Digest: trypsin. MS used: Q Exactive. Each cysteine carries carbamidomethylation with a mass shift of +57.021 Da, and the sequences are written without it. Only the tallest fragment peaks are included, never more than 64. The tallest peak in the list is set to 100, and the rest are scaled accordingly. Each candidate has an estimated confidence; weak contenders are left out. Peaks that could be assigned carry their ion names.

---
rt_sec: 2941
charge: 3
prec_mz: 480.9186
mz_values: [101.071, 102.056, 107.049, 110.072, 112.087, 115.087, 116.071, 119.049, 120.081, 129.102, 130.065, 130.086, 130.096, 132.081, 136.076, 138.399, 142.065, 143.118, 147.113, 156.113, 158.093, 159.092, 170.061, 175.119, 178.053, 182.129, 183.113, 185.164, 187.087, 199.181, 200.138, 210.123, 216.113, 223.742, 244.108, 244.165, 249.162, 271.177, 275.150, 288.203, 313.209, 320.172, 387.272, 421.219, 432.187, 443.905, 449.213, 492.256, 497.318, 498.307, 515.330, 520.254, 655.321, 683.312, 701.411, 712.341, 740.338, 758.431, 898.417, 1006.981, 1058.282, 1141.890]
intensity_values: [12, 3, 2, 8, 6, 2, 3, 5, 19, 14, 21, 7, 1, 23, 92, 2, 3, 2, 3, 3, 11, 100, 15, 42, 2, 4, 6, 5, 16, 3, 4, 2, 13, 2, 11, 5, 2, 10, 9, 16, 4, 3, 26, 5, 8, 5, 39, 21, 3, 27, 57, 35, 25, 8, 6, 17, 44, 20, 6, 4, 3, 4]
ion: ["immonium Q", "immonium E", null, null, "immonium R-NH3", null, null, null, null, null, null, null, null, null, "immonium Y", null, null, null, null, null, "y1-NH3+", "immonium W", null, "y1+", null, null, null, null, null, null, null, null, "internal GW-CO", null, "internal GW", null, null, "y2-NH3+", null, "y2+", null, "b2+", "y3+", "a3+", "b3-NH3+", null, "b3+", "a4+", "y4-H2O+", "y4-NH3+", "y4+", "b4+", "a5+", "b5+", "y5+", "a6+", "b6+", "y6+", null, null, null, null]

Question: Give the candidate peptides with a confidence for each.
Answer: RYEAYGWQVLR
Confidence: near certain

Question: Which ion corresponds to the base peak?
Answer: The signal at m/z 159.092 corresponds to immonium W, namely the immonium ion of tryptophan.